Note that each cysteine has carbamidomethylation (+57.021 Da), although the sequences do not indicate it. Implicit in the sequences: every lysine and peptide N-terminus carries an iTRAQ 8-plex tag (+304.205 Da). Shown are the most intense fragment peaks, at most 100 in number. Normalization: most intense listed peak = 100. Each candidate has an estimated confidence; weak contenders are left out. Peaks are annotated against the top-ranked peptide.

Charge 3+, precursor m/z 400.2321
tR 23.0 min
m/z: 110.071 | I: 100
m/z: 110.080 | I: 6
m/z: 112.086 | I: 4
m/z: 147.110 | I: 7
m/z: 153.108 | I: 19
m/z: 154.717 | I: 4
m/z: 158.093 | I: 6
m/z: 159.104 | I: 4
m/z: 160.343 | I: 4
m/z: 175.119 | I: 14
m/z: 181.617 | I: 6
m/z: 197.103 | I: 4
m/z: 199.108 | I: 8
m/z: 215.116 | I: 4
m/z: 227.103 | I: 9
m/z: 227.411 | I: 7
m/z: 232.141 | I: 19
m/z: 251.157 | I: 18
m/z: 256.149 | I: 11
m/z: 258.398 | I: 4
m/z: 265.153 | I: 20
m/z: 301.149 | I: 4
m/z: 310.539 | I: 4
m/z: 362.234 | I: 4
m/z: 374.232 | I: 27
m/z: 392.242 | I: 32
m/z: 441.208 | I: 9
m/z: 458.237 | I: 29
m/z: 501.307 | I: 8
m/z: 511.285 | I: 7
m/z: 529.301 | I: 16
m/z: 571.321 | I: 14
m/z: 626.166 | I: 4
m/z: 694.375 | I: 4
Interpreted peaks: {"110.071": "imm H", "112.086": "imm R-NH3", "158.093": "y1-NH3", "175.119": "y1", "199.108": "internal PE-CO", "215.116": "y2-NH3", "227.103": "internal PE", "232.141": "y2", "256.149": "b2-H2O++", "265.153": "b2++", "392.242": "b1", "441.208": "y4-NH3", "458.237": "y4", "501.307": "a2", "511.285": "b2-H2O", "529.301": "b2", "571.321": "y5"}
Plausible peptides: {"SHVLPEGR": 0.98}
Mods: only the fixed ones
Theoretical neutral mass: 1197.6773 Da
Error: -2.3 ppm
Bonds covered: 6 of 7

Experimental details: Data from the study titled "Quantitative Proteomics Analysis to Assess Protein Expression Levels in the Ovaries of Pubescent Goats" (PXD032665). Organism: Capra hircus. Sample details: strain: Anhui white goat; material: ovary; itraq mix: prepubertal and pubertal ovaries. Digestion protease: trypsin. What were the spectra measured on? Q Exactive HF.